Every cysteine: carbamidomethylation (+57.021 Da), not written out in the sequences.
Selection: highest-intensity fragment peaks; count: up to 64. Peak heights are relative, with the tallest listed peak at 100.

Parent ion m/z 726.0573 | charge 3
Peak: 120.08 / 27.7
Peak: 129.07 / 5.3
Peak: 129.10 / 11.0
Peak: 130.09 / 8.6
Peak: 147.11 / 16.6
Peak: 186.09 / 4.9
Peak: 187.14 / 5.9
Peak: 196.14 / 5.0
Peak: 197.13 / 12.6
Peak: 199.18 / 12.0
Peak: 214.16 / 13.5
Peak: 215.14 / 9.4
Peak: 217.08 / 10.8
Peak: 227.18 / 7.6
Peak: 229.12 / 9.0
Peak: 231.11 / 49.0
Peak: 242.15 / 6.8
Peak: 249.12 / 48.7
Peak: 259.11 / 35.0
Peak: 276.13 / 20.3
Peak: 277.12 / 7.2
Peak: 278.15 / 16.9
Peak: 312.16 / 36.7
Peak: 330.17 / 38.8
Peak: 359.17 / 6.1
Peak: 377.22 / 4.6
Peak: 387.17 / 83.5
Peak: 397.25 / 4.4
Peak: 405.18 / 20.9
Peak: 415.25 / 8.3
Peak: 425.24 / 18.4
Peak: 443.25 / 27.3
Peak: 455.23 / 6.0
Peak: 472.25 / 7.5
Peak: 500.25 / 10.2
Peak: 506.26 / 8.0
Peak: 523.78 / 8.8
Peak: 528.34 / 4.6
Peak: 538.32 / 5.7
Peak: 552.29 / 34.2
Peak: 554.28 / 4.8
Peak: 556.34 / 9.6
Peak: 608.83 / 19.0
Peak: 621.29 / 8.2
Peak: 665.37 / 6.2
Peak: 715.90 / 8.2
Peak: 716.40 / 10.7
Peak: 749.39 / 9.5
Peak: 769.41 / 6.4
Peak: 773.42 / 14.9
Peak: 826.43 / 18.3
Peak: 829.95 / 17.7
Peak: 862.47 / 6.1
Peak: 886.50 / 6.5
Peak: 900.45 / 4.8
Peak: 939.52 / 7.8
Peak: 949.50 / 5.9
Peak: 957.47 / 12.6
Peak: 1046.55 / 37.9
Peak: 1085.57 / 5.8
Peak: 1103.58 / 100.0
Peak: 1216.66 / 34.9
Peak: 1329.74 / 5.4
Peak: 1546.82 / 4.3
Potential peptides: {"EFQIIDTLIGPSLKDEVMK": "very strong"}
PTMs: none; Calculated mass: 2175.1497 Da; Precursor mass error: +0.2 ppm; Explained intensity: 81%; Bond coverage: 17 of 18; Stretches of unproven order: E1-F2
Peak identities: 120.08 is imm. F, 129.10 is y1-H2O, 130.09 is y1-NH3, 147.11 is y1, 187.14 is internal-TL-CO, 197.13 is internal-TL-H2O, 199.18 is internal-II-CO, 214.16 is internal-QI-CO, 215.14 is internal-TL, 217.08 is internal-DT, 227.18 is internal-II, 229.12 is internal-ID, 242.15 is internal-QI, 249.12 is a2, 259.11 is b2-H2O, 276.13 is internal-FQ, 277.12 is b2, 278.15 is y2, 312.16 is internal-IDT-H2O, 330.17 is internal-IDT, 377.22 is y3, 387.17 is b3-H2O, 405.18 is b3, 443.25 is internal-IIDT, 500.25 is b4-H2O, 506.26 is y4, 523.78 is y9^2+, 552.29 is y10^2+, 608.83 is y11^2+, 621.29 is y5, 665.37 is y12^2+, 715.90 is y13^2+, 716.40 is y13^2+ M+1, 749.39 is y6, 773.42 is y14^2+, 829.95 is y15^2+, 862.47 is y7, 886.50 is y16^2+, 949.50 is y8, 1046.55 is y9, 1085.57 is y10-H2O, 1103.58 is y10, 1216.66 is y11, 1329.74 is y12

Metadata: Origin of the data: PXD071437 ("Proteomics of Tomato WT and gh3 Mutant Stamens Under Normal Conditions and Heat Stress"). The material is from Solanum lycopersicum. Sample details: strain: Micro-Tom; material: stamens from 10 mm floral buds. Peptides were generated by digestion with trypsin. Note that the instrument was Q Exactive.